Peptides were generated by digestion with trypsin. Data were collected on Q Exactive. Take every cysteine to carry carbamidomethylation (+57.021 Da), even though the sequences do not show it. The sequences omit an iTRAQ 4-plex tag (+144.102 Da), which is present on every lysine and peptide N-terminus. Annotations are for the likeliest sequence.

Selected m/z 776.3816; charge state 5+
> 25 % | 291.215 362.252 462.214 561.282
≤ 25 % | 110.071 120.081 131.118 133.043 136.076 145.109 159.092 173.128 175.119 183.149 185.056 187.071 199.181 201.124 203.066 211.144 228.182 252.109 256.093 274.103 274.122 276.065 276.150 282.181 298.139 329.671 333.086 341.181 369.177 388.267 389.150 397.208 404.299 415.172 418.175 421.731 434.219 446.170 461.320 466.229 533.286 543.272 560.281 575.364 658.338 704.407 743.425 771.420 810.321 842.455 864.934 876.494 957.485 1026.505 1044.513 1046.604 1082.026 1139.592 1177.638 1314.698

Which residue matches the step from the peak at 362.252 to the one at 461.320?
The spacing of 99.068 matches valine (V), whose residue mass is 99.068.

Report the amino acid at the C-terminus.
The residue is lysine (K).

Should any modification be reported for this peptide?
No modifications to list.

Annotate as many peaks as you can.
{"y1 +K": 291.22, "y2 +A": 362.25, "y3 +V": 461.32, "y4 +N": 575.36, "y5 +E": 704.41, "y7 +TA": 876.49, "y9 +GI": 1046.60, "y10 +M": 1177.64, "y11 +H": 1314.70, "y14++ +HNY": 864.93, "y18++": 1082.03, "b1 +M": 276.15, "b3 +GE": 462.21, "b4 +V": 561.28, "b5 +P": 658.34, "b6 +L": 771.42, "b7 +A": 842.46, "b8 +D": 957.49, "b9 +S": 1044.51, "b4-H2O": 543.27, "b9-H2O": 1026.51, "b10-H2O": 1139.59, "a3": 434.22, "a4": 533.29, "a6": 743.43, "internal SI-CO": 173.13, "internal PL-CO": 183.15, "internal DS-H2O": 185.06, "internal GE": 187.07, "internal SI": 201.12, "internal DS": 203.07, "internal PL": 211.14, "internal HN": 252.11, "internal ADS-H2O": 256.09, "internal ADS": 274.10, "internal LC": 274.12, "internal CD": 276.07, "internal PLA": 282.18, "internal CDG": 333.09, "internal LCD": 389.15, "internal PLAD": 397.21, "internal HNY": 415.17, "internal LCDG": 446.17, "imm(H)": 110.07, "imm(F)": 120.08, "imm(C(cam))": 133.04, "imm(Y)": 136.08, "cleaved tag": 145.11}

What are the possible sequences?
MGEVPLADSILCDGLTDAFHNYHMGITAENVAK
Confidence: confident

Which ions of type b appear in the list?
b1, b3, b4, b5, b6, b7, b8 and b9.

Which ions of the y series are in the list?
y1, y2, y3, y4, y5, y7, y9, y10, y11, y14 and y18.